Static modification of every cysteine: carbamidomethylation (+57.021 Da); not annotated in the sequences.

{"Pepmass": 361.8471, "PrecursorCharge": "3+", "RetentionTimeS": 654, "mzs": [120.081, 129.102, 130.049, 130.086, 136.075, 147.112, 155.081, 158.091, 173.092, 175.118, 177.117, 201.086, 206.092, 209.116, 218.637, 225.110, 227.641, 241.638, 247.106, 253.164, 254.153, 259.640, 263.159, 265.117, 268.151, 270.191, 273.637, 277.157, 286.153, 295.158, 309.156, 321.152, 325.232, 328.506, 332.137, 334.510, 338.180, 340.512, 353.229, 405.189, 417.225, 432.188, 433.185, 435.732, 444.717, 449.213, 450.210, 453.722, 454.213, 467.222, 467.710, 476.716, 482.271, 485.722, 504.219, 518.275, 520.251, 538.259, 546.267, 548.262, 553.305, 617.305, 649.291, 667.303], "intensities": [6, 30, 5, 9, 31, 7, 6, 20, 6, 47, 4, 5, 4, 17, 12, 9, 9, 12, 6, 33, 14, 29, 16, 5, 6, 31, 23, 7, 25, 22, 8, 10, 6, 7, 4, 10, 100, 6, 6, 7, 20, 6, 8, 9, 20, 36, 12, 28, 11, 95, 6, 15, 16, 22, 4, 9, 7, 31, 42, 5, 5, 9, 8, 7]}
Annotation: 175.118 [y1]; 338.180 [y2]; 467.222 [y3]; 538.259 [y4]; 667.303 [y5]; 485.722 [y7²⁺]; 270.191 [b2]; 417.225 [b3]; 209.116 [b3²⁺]; 546.267 [b4]; 273.637 [b4²⁺]; 617.305 [b5]; 309.156 [b5²⁺]; 158.091 [y1-NH3]; 321.152 [y2-NH3]; 449.213 [y3-H2O]; 225.110 [y3-H2O²⁺]; 520.251 [y4-H2O]; 649.291 [y5-H2O]; 453.722 [y7-CH4SO²⁺]; 476.716 [y7-H2O²⁺]; 253.164 [b2-NH3]; 353.229 [b3-CH4SO]; 482.271 [b4-CH4SO]; 553.305 [b5-CH4SO]; 518.275 [a4]; 340.512 [prec-CH4SO³⁺]; 173.092 [EA-CO internal]; 201.086 [EA internal]; 433.185 [RM[Oxidation]E internal]; 504.219 [RM[Oxidation]EA internal]; 136.075 [immonium Y]
Candidate: LRM[Oxidation]EAEYR, firm
Formula: C45H74N14O15S; Theoretical neutral mass: 1082.5179 Da; Precursor mass error: +1.5 ppm; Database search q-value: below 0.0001; Protein: Protein-tyrosine-phosphatase (ptpn-22, Q95Y26); Location: 110-117; Protein's organism: Caenorhabditis elegans

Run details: The sample originates from Caenorhabditis elegans. Sample conditions: material: embryos; treatment: heat stress (26 °C); extract: GFP-Trap immunoprecipitation. enzyme=trypsin. The instrument in this experiment was Orbitrap Exploris 480; ions were fragmented by HCD.